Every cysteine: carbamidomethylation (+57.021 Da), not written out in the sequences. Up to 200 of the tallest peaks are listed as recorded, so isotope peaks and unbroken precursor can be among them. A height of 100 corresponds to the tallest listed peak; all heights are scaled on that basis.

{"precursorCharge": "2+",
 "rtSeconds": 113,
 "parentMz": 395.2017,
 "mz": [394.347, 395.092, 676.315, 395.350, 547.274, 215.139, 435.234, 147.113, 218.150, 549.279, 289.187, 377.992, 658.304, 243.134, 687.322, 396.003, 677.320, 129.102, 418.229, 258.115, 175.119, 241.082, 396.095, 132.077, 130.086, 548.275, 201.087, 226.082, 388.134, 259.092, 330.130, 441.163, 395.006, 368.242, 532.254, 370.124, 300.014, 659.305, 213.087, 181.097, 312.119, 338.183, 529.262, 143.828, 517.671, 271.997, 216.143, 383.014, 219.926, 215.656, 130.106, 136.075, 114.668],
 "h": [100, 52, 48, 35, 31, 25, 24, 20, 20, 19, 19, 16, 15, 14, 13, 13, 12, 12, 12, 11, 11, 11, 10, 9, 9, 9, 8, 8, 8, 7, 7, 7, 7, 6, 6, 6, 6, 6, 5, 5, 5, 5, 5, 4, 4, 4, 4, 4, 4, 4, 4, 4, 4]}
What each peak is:
| m/z | ion |
|---|---|
| 676.315 | y6 |
| 547.274 | y5 |
| 215.139 | a2 |
| 147.113 | y1 |
| 218.150 | y2 |
| 289.187 | y3 |
| 658.304 | y6-H2O |
| 243.134 | b2 |
| 677.320 | y6 13C |
| 129.102 | y1-H2O |
| 418.229 | y4 |
| 241.082 | int EE-H2O |
| 130.086 | y1-NH3 |
| 548.275 | y5 13C |
| 201.087 | int EA |
| 388.134 | int EEE |
| 259.092 | int EE |
| 330.130 | int EEA |
| 370.124 | int EEE-H2O |
| 659.305 | y6-H2O 13C |
| 312.119 | int EEA-H2O |
| 529.262 | y5-H2O |
| 216.143 | a2 13C |
Best match: IEEEAAK
Assignment confidence: very strong, 99%
Not ruled out: n/a
Modified residues: none
Chemical formula: C33H56N8O14
Monoisotopic mass: 788.3916 Da
Matched intensity: 44%
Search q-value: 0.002
Measured neutral mass: 788.389 Da
Order not fixed by the main ion series: none

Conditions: The proteins had been digested by trypsin. Spectra from Q Exactive.